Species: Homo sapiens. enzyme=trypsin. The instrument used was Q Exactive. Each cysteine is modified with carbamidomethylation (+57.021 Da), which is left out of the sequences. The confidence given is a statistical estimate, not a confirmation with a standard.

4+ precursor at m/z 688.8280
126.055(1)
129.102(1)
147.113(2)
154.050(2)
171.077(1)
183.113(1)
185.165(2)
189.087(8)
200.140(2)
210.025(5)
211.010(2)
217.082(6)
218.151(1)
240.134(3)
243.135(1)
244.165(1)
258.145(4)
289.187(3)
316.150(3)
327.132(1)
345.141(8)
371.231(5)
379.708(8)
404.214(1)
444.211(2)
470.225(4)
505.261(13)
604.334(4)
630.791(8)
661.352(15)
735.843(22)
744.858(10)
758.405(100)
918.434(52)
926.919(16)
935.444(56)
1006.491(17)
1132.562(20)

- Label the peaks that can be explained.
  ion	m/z
y1 +K	147.113
y2 +A	218.151
y3 +A	289.187
y4 +D	404.214
y5 +T	505.261
y6 +V	604.334
y7 +G	661.352
y8 +P	758.405
y8 2+	379.708
y9 +C	918.434
y11 +TL	1132.562
y17 2+	926.919
b2 +SE	217.082
b3 +Q	345.141
b4 +V	444.211
y1-H2O	129.102
y2-H2O	200.140
b3-H2O	327.132
a2	189.087
internal-GVT-H2O	240.134
internal-LE	243.135
internal-GVT	258.145
internal-VTD	316.150
internal-PGVTD	470.225

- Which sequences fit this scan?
  SEQVLETLHDAMHETLCPGVTDAAK
Certainty: 99%

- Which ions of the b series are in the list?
  b2, b3 and b4.

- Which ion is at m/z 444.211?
  m/z 444.211 = b4; the first 4 residues (SEQV), charge 1+.

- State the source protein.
  Collagen alpha-3(VI) chain (COL6A3, P12111), residues 1809 to 1833.

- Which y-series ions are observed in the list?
  y1, y2, y3, y4, y5, y6, y7, y8, y9, y11 and y17.